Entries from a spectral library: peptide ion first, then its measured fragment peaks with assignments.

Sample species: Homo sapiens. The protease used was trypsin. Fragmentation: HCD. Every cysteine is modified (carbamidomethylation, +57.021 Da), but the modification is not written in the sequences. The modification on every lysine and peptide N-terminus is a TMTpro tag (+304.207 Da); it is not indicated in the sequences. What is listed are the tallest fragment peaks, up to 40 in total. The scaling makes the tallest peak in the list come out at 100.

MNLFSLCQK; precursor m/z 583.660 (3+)
110.071=14, 116.016=4,
120.081=100 imm. F, 173.128=9 int SL-CO,
178.064=12, 201.124=5 int SL,
217.097=7, 227.748=4,
230.170=5, 272.070=5,
281.189=6, 281.680=5 y2-NH3++,
289.097=6 int CQ, 305.215=10 tag ion,
336.194=4, 361.696=5 y3-NH3++,
370.209=7 y3++, 388.289=7,
418.302=5, 436.255=17 b1,
449.245=4, 450.317=5,
451.321=70 y1, 522.304=5 a2,
549.296=4, 550.298=82 b2,
562.351=25 y2-NH3, 579.378=35 y2,
588.409=5, 635.389=23 a3,
663.381=86 b3, 722.386=5 y3-NH3,
739.409=35 y3, 782.455=10 a4,
810.450=22 b4, 852.497=7 y4,
879.471=37 b5-H2O, 897.483=23 b5,
939.528=6 y5, 992.562=5 b6-H2O
How sure: 0.99

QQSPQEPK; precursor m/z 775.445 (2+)
226.119=3 int PQ, 227.748=6,
230.171=19, 305.215=15 tag ion,
355.161=5 int PQE, 388.289=7,
391.246=3, 393.254=4,
405.280=11 a1, 433.273=39 b1,
450.300=4, 451.320=8 y1,
533.337=8 a2, 547.370=4,
548.373=100 y2, 561.331=30 b2,
620.368=15 a3, 630.354=6 b3-H2O,
648.363=45 b3, 659.403=12 y3-H2O,
677.417=9 y3, 745.400=4,
747.404=4, 845.482=5 a5,
873.475=16 b5, 902.525=52 y5,
974.517=15 a6, 985.487=6 b6-NH3,
989.558=17 y6, 1002.516=39 b6,
1100.589=6 y7-NH3, 1117.613=8 y7,
1320.716=5, 1374.739=4,
1376.732=7, 1387.758=4,
1388.748=11, 1389.746=13,
1392.754=18, 1394.766=23
How sure: 0.99

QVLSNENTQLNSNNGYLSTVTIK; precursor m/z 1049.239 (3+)
116.620=6, 136.076=12 imm. Y,
175.119=6, 202.082=9 int SN,
216.098=5 int NT, 230.171=5,
305.216=8 tag ion, 335.135=6 int NGY,
433.275=34 b1, 451.322=100 y1,
488.276=6, 504.348=7 a2,
532.343=46 b2, 564.406=39 y2,
586.816=12, 595.822=19,
645.427=63 b3, 651.339=7,
665.453=92 y3, 732.459=27 b4,
764.522=30 y4, 846.501=23 b5,
865.569=24 y5, 916.580=6,
951.474=7, 952.601=43 y6,
959.984=6, 975.545=33 b6,
1065.685=23 y7, 1089.587=27 b7,
1172.622=6 b8-H2O, 1190.635=18 b8,
1300.679=8 b9-H2O, 1301.672=13 b9-NH3,
1318.692=25 b9, 1414.754=7 b10-NH3,
1431.779=14 b10, 1432.781=17 b10 iso1,
1545.817=7 b11, 1546.821=8 b11 iso1
How sure: 0.99

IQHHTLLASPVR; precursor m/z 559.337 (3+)
110.071=100 imm. H, 175.119=17 y1,
221.103=4 int HT-H2O, 227.747=5,
239.113=4 int HT, 276.166=8,
305.215=4 tag ion, 354.213=8 y3-NH3,
388.287=4, 410.742=4 b4++,
411.243=5, 418.299=15 b1,
441.289=13, 451.321=9,
452.260=5 b5-H2O++, 452.763=5 b5-H2O++ iso1,
461.268=4 b5++, 461.765=6,
484.288=6, 488.292=4 y9-H2O++,
488.791=8, 495.305=4,
527.778=5, 529.308=8 y5,
541.809=4, 546.358=22 b2,
550.816=10, 553.666=7,
580.359=4, 642.392=14 y6,
655.421=13 a3, 683.414=20 b3,
755.475=14 y7, 756.481=16,
856.522=19 y8, 857.526=21 y8 iso1,
940.486=4, 958.561=4,
975.565=4 y9-H2O, 994.582=8
How sure: 0.99